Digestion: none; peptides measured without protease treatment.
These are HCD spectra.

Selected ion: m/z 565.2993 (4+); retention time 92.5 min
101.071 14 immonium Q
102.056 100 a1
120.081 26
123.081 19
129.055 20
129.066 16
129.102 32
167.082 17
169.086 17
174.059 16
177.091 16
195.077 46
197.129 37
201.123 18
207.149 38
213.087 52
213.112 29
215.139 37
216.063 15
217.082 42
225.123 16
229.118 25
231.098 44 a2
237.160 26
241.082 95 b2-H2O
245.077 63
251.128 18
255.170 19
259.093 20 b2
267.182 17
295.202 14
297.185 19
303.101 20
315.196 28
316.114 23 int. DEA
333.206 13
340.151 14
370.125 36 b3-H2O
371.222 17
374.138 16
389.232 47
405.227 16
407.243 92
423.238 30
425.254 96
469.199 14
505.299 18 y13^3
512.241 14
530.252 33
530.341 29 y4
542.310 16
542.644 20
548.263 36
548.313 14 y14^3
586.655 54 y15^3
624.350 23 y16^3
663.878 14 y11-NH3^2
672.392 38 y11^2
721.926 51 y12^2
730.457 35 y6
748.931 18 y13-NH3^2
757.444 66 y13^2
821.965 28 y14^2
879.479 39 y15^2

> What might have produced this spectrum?
#1 EEELDEAVERSLQSILRKN	99%